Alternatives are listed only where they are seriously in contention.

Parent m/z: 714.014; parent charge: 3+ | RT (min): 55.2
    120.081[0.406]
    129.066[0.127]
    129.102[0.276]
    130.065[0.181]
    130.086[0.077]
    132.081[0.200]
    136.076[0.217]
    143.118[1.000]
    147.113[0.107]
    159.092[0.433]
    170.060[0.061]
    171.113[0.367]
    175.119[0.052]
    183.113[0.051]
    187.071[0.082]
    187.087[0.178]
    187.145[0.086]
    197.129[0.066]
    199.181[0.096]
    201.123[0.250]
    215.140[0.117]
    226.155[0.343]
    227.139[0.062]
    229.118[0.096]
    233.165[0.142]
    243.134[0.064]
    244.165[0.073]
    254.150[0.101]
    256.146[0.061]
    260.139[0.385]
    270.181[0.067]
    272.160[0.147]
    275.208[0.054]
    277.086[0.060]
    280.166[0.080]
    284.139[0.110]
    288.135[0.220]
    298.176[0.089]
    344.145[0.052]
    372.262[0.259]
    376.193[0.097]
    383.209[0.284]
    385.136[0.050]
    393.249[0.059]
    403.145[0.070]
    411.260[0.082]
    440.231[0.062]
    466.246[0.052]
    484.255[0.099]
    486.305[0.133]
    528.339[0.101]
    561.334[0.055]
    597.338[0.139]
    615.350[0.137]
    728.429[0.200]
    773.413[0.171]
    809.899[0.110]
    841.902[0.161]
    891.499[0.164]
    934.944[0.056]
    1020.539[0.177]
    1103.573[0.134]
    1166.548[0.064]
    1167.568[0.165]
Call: GITWGEDTLM[Oxidation]EYLENPKK
Match probability: 99%
Elemental formula: C95H146N22O32S
Share of listed intensity explained: 64%
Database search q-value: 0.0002
Protein: Cytochrome c, somatic (Cycs, P62897)
Residues: 57-74
Observed mass: 2139.020 Da
Stretches of unproven order: G1-I2, G5-L9
Peak assignments:
ion	m/z
y_1-H2O	129.10
y_1-NH3	130.09
imm(Y)	136.08
a_2	143.12
y_1	147.11
imm(W)	159.09
b_2	171.11
int GE	187.07
int IT-CO	187.15
int IT-H2O	197.13
int IT	215.14
int PK	226.16
int LE	243.13
a_3	244.17
b_3-H2O	254.15
int TW-CO	260.14
b_3	272.16
y_2	275.21
int M[Oxidation]E	277.09
int TW	288.14
y_3	372.26
int GEDT	403.15
b_4-H2O	440.23
y_4	486.31
y_5-H2O	597.34
y_5	615.35
y_6	728.43
y_14-CH4SO²⁺	809.90
y_14²⁺	841.90
y_7	891.50
y_15²⁺	934.94
y_8	1020.54
y_9-CH4SO	1103.57
y_9	1167.57

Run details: Sample from Mus musculus. The protein sample was treated with trypsin for digestion. Instrument used: Q Exactive HF. Fragmentation used: HCD.